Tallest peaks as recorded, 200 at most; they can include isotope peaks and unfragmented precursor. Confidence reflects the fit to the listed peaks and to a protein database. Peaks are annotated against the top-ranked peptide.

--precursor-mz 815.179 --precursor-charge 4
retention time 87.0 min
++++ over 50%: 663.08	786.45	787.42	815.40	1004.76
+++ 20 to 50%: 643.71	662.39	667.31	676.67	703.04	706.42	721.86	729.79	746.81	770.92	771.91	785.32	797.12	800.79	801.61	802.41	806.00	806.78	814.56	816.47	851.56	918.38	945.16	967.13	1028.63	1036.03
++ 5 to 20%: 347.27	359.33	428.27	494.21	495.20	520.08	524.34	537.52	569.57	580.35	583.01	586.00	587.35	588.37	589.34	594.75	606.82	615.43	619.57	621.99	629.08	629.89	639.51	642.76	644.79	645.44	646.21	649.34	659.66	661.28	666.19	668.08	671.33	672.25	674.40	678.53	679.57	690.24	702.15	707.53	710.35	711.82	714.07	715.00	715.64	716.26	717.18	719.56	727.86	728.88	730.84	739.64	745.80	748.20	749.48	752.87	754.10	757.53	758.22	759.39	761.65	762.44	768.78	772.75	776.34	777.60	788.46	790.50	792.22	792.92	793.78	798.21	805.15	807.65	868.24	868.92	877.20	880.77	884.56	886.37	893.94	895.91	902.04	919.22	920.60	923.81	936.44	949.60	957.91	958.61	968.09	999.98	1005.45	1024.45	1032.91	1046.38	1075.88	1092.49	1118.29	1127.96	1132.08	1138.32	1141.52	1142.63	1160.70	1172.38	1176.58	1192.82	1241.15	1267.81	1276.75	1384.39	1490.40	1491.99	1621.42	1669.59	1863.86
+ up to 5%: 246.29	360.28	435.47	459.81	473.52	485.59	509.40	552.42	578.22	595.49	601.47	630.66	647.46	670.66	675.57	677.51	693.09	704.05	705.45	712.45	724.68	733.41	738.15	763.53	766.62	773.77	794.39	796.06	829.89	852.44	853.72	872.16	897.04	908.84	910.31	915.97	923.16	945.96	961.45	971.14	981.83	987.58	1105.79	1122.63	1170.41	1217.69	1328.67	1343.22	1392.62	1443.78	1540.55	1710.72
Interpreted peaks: 246.29 y2+ | 359.33 y3+ | 360.28 y3+ isotope | 580.35 b5+ | 619.57 y5+ | 676.67 y12++ | 706.42 y6+ | 707.53 y6+ isotope | 762.44 y14++ | 777.60 y7+ | 868.24 b14++ | 884.56 y16++ | 918.38 b15++ | 945.16 b16-H2O++ | 957.91 y17++ | 987.58 y9-NH3+ | 1004.76 y9+ | 1241.15 b21++ | 1276.75 b22++
Leading candidate: FLTSMWMSFVLFMITAYIANLASFLIAR (confidence 90%)
Chemical formula: C157H237N33O36S3
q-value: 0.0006
Observed mass: 3256.687 Da
Order taken from the database: F1-M5, W6-L11, M13-I14, Y17-A19, N20-L21, F24-L25, A27-R28

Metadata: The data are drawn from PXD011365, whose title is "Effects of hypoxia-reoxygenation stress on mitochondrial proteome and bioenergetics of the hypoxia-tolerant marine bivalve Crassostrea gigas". In terms of species, the sample is from Magallana gigas. Conditions of this sample: material: gill mitochondria. For digestion, trypsin was used. Peptides were fragmented with CID. Fragments were measured at unit resolution, so match them within 0.5 m/z.